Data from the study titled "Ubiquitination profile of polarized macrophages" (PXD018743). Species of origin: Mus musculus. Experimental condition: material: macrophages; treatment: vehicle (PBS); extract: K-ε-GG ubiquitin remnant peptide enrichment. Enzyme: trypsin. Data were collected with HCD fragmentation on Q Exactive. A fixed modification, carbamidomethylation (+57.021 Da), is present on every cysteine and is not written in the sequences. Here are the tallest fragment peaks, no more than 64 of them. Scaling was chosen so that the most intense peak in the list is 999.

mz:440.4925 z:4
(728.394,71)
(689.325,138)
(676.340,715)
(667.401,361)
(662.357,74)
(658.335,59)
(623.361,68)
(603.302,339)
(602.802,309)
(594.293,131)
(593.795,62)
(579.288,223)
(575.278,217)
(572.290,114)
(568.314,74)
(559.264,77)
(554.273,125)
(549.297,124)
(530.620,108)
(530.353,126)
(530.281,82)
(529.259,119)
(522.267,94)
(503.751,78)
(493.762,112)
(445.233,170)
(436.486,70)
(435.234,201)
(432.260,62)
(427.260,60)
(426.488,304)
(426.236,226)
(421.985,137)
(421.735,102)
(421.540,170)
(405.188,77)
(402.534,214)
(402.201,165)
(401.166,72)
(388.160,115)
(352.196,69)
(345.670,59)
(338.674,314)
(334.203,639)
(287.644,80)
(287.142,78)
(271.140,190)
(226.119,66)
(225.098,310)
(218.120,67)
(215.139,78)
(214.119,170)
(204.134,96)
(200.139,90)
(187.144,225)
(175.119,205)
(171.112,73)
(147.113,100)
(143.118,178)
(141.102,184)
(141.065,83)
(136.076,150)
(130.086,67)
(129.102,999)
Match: IK[GG]AKPTSDKPGSPYR (75%); else IKAK[GG]PTSDKPGSPYR (20%)
The site of the modification is ambiguous.
Source protein: Long-chain-fatty-acid--CoA ligase 4 (Acsl4, Q9QUJ7)
Protein positions: 46-60
Neutral mass: 1757.941 Da
Fragment matches under the best match: 676.340 y6, 603.302 y11++ iso1, 338.674 y6++, 602.802 y11++, 579.288 y5, 402.534 y11+++ iso1, 175.119 y1, 435.234 y3, 402.201 y11+++, 136.076 Imm-Y, 594.293 y11-NH3++, 554.273 y10++, 549.297 y14+++, 529.259 int. PTSDK, 522.267 y4, 503.751 y9++, 401.166 int. PTSD, 218.120 y3++, 593.795 y11-H2O++, 427.260 b3, 658.335 y6-H2O